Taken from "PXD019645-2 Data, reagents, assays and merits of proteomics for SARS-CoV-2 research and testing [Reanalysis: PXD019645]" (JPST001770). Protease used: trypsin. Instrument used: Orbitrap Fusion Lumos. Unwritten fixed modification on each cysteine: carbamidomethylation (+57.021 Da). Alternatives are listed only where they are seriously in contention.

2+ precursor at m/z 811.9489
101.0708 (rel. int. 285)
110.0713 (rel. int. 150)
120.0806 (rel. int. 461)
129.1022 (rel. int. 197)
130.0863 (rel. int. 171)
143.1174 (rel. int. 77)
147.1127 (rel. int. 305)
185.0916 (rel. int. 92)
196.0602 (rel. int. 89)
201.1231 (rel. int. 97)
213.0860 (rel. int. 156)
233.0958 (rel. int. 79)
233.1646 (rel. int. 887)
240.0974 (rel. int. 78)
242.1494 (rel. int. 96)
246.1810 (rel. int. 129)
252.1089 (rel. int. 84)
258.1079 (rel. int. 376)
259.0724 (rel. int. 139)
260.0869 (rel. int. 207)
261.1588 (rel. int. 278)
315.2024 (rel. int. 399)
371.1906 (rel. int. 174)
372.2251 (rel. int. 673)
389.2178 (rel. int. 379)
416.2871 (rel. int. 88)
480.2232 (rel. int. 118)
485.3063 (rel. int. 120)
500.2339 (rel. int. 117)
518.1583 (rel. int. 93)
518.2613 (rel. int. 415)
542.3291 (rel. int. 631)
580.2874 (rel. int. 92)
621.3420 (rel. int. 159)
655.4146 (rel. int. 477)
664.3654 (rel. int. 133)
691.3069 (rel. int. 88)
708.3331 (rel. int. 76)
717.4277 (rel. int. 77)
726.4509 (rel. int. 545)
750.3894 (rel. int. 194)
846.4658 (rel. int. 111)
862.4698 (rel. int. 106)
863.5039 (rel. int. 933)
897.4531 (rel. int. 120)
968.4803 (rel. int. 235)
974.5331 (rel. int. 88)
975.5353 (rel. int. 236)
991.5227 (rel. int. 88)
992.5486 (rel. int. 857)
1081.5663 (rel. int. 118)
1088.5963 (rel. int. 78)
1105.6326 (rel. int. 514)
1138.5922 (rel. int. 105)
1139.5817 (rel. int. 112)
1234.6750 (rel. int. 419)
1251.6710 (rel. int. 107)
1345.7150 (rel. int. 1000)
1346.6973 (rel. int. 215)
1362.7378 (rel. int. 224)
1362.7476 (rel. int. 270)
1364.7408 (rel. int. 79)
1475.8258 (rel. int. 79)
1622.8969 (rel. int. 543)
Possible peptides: {"FIQEIEHALGLGPAK": "almost certain"}
Theoretical neutral mass: 1621.8828 Da
Precursor error: +0.3 ppm
Share of listed intensity explained: 80%
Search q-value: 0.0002
Observed mass: 1621.883 Da
Fragment ions: 1345.7150 is y13-NH3, 863.5039 is y9, 233.1646 is a2, 992.5486 is y10, 372.2251 is y4, 542.3291 is y6, 726.4509 is y8, 1622.8969 is p, 1105.6326 is y11, 655.4146 is y7, 120.0806 is immonium F, 1234.6750 is y12, 518.2613 is b4, 315.2024 is y3, 389.2178 is b3, 258.1079 is QE internal, 147.1127 is y1, 101.0708 is immonium Q, 261.1588 is b2, 975.5353 is y10-NH3, 968.4803 is b8, 1362.7378 is y13, 129.1022 is y1-H2O, 371.1906 is IQE internal, 130.0863 is y1-NH3, 110.0713 is immonium H, 485.3063 is y5, 897.4531 is b7, 1081.5663 is b9, 500.2339 is QEIE internal, 1251.6710 is b11, 1138.5922 is b10, 201.1231 is y2-NH3, 242.1494 is IQ internal, 974.5331 is y10-H2O, 1475.8258 is y14, 1088.5963 is y11-NH3, 240.0974 is QE-H2O internal